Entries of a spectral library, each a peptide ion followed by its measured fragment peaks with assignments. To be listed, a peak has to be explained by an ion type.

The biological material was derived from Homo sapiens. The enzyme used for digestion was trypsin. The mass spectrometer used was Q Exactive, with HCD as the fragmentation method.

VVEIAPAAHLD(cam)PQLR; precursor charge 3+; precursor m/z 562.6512
-----
1) m_z 110.07 | rel_int 10 | assignment H immonium
2) m_z 171.15 | rel_int 100 | assignment a2
3) m_z 175.12 | rel_int 24 | assignment y1
4) m_z 199.15 | rel_int 48 | assignment b2
5) m_z 328.19 | rel_int 12 | assignment b3
6) m_z 468.26 | rel_int 10 | assignment y7 2+
7) m_z 513.32 | rel_int 47 | assignment y4
8) m_z 587.82 | rel_int 42 | assignment y10 2+
9) m_z 623.34 | rel_int 23 | assignment y11 2+
10) m_z 662.33 | rel_int 13 | assignment internal-PAAHLD(cam)
11) m_z 680.39 | rel_int 16 | assignment b7
12) m_z 685.38 | rel_int 12 | assignment y5
13) m_z 735.90 | rel_int 17 | assignment y13-NH3 2+
14) m_z 798.46 | rel_int 22 | assignment y6
15) m_z 935.51 | rel_int 12 | assignment y7
16) m_z 1006.53 | rel_int 10 | assignment y8
17) m_z 1174.63 | rel_int 10 | assignment y10
-----
Confidence: 0.90

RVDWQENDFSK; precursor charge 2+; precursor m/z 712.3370
-----
1) m_z 120.08 | rel_int 53 | assignment F immonium
2) m_z 129.10 | rel_int 78 | assignment y1-H2O
3) m_z 130.09 | rel_int 31 | assignment y1-NH3
4) m_z 147.11 | rel_int 52 | assignment y1
5) m_z 159.09 | rel_int 100 | assignment W immonium
6) m_z 216.13 | rel_int 13 | assignment y2-H2O
7) m_z 234.15 | rel_int 34 | assignment y2
8) m_z 371.21 | rel_int 25 | assignment b3
9) m_z 381.22 | rel_int 18 | assignment y3
10) m_z 685.35 | rel_int 18 | assignment b5
11) m_z 703.33 | rel_int 16 | assignment precursor-H2O 2+
12) m_z 703.82 | rel_int 22 | assignment precursor-NH3 2+
13) m_z 928.42 | rel_int 10 | assignment b7
14) m_z 1043.46 | rel_int 72 | assignment b8
15) m_z 1190.54 | rel_int 17 | assignment b9
16) m_z 1277.58 | rel_int 18 | assignment b10
-----
Confidence: 0.99

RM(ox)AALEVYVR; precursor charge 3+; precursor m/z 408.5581
-----
1) m_z 112.09 | rel_int 20 | assignment R-NH3 immonium
2) m_z 136.08 | rel_int 50 | assignment Y immonium
3) m_z 175.12 | rel_int 100 | assignment y1
4) m_z 274.19 | rel_int 21 | assignment y2
5) m_z 375.18 | rel_int 24 | assignment b3
6) m_z 387.23 | rel_int 79 | assignment precursor-CH4SO 3+
7) m_z 437.25 | rel_int 76 | assignment y3
8) m_z 446.22 | rel_int 58 | assignment b4
9) m_z 536.32 | rel_int 75 | assignment y4
10) m_z 559.31 | rel_int 52 | assignment b5
11) m_z 647.36 | rel_int 33 | assignment y5-H2O
12) m_z 665.36 | rel_int 55 | assignment y5
13) m_z 688.35 | rel_int 36 | assignment b6
-----
Confidence: 0.99